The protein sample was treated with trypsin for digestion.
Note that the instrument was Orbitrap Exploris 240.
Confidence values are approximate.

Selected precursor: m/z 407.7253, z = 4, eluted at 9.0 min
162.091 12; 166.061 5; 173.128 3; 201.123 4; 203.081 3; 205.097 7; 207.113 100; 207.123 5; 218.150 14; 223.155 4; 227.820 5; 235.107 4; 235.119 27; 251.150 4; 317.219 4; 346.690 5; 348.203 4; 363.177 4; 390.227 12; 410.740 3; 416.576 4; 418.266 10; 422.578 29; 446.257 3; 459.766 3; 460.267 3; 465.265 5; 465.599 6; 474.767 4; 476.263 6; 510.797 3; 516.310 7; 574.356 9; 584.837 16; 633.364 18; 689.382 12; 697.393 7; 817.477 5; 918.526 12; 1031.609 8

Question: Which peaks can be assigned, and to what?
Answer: 201.12 y2-NH3, 205.10 internal FG, 207.11 a2, 207.12 internal PH-CO, 218.15 y2, 223.16 internal HI-CO, 235.11 b2, 235.12 internal PH, 251.15 internal HI, 317.22 y3, 348.20 internal PHI, 363.18 internal GAPH, 390.23 y11^3+, 418.27 y4, 422.58 y12^3+, 446.26 y13^3+, 459.77 y9^2+, 460.27 y9^2+ M+1, 465.27 y14^3+, 465.60 y14^3+ M+1, 516.31 y10^2+, 574.36 y6, 584.84 y11^2+, 633.36 y12^2+, 689.38 y7, 697.39 y14^2+, 817.48 y8, 918.53 y9, 1031.61 y10

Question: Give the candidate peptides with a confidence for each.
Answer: SFGAPHITKDGVTVAK, secure, 99%

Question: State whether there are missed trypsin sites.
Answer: n = 1; after K9.

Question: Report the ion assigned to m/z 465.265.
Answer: m/z 465.265 = y14^3+; the last 14 residues (GAPHITKDGVTVAK), charge 3+.

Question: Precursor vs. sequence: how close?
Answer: The computed m/z is 407.7255; the error is therefore -0.5 ppm.

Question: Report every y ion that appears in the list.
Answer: y2, y3, y4, y6, y7, y8, y9, y10, y11, y12, y13 and y14.